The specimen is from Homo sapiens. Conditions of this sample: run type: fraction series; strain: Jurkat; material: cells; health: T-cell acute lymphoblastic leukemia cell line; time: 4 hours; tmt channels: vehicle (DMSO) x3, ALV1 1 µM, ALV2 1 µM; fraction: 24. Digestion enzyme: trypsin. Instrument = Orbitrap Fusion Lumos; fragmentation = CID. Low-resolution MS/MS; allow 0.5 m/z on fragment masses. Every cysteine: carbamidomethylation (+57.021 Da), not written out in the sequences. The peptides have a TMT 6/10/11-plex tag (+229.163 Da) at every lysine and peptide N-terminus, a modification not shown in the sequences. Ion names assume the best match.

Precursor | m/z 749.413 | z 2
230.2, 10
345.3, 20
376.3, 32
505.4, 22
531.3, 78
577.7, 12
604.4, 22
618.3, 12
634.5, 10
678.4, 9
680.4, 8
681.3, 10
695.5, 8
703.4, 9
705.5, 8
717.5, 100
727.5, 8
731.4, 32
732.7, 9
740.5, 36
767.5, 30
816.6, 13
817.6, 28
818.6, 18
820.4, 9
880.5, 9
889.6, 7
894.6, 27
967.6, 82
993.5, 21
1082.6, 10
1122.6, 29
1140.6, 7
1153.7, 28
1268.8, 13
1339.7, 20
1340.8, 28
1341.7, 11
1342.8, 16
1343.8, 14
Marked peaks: 376.3 -> y1, 505.4 -> y2, 604.4 -> y3, 767.5 -> y4, 880.5 -> y5, 967.6 -> y6, 1082.6 -> y7, 1153.7 -> y8, 577.7 -> y8²⁺, 345.3 -> b1, 531.3 -> b3, 618.3 -> b4, 731.4 -> b5, 894.6 -> b6, 993.5 -> b7, 1122.6 -> b8, 703.4 -> a5, 740.5 -> precursor-H2O²⁺
Peptide call: DADSLYVEK
Est. probability: 0.99
PTMs: only the fixed ones
Species: Homo sapiens
Peptide ends: one end was not made by the enzyme
Residues whose order the peaks leave open: none